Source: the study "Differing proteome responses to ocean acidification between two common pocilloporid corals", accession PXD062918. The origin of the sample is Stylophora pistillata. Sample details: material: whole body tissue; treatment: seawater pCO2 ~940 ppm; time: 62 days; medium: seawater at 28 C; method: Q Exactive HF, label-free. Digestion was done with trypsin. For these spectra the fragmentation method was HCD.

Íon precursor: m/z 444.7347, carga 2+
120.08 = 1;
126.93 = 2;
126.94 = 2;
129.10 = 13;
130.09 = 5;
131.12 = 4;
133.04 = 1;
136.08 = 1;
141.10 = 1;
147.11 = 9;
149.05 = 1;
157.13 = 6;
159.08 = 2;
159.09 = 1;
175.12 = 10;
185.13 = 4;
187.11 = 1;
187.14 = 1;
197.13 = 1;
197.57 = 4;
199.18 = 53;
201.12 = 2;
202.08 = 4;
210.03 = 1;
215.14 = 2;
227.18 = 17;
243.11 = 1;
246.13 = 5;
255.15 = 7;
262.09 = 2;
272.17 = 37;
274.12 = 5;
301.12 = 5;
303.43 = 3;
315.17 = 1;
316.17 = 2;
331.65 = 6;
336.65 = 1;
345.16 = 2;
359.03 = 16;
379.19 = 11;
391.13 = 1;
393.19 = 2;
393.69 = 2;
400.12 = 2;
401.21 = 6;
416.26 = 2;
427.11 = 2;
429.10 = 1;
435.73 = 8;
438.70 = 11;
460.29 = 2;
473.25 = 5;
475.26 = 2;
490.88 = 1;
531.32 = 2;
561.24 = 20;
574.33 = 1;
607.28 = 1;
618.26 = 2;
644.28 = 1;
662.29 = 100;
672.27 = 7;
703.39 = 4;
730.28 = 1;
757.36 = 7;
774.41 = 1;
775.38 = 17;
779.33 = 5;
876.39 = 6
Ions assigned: imm(C(cam)) 133.04; y1 175.12; int LT-28 187.14; int LT-18 197.13; a2 199.18; int LT 215.14; b2 227.18; y2-17 255.15; y2 272.17; y5^2+ 331.65; y6-18^2+ 379.19; int TC[+57.0215]E 391.13; y3 401.21; parent-18^2+ 435.73; y4 561.24; y5-18 644.28; y5 662.29; y6-18 757.36; y6 775.38
Potential peptides:
1) LLTC[+57.0215]EPR, secure, 99%
Modified residues: carbamidomethylation on C4
Chemical formula: C37H65N11O12S
Calculated monoisotopic mass: 887.4535 Da
Error: +1.5 ppm
Intensity explained: 64%
From protein: Ankyrin-3 (Ank3, A0A2B4SBY2)
Position in protein: 1173-1179
Precursor neutral mass: 887.455 Da
Residues the ladder does not order: none